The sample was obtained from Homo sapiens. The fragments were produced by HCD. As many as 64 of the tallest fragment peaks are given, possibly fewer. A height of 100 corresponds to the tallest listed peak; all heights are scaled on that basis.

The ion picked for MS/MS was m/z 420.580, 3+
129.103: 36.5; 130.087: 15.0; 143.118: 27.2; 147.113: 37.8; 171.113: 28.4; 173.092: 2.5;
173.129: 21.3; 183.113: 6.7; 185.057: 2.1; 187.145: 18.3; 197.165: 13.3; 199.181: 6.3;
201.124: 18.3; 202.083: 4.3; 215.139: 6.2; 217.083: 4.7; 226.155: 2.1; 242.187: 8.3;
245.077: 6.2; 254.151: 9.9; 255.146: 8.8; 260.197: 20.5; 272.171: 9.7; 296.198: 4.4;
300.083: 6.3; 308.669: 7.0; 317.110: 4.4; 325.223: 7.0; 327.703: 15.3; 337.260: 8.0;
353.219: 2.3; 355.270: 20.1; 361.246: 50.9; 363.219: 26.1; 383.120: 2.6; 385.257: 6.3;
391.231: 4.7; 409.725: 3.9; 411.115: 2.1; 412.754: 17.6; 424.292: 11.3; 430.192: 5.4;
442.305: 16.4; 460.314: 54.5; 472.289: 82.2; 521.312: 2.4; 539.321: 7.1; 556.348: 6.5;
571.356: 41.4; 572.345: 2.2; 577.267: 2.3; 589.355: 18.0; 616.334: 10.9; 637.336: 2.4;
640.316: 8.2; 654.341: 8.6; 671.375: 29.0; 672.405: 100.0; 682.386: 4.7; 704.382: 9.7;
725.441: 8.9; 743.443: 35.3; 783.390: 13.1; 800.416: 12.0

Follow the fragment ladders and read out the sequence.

Charge 3+ and m/z 420.580 put the neutral mass of the precursor at 1258.718 Da.

y series, C-terminal end first, starting from the mass of water plus a proton (19.018):
y1 147.113: +128.095 = K
y2 260.197: +113.084 = L/I
y3 361.246: +101.049 = T
y4 460.314: +99.068 = V
y5 589.355: +129.041 = E
y6 704.382: +115.027 = D
Subtract the last y ion from the whole peptide (MH+): 555.34 = a gap that this step does not resolve

From the N-terminus, the b series, with one proton (1.007) as its origin:
b2 242.187: +241.180 = a gap (could be K + L/I, in either order)
b3 355.270: +113.083 = L/I
b4 442.305: +87.035 = S
b5 556.348: +114.043 = N
b6 671.375: +115.027 = D
b7 800.416: +129.041 = E

Together the steps give [gap 241.180]LSNDEVTLK, with each open stretch written as its mass. Any L could be I.

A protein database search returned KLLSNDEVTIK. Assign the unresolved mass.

241.180 = KL (calculated 241.179)
Whole peptide: calculated 1258.713 Da, measured 1258.718.

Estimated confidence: confident, 99%
Peak assignments:
y1+ 147.113
y2+ 260.197
y3+ 361.246
y4+ 460.314
y5+ 589.355
y6+ 704.382
b2+ 242.187
b3+ 355.270
b4+ 442.305
b5+ 556.348
b6+ 671.375
b7+ 800.416
y1-H2O+ 129.103
y1-NH3+ 130.087
b3-H2O+ 337.260
b4-H2O+ 424.292
b5-NH3+ 539.321
b6-NH3+ 654.341
b7-NH3+ 783.390
int(SND) 317.110
int(LSND) 430.192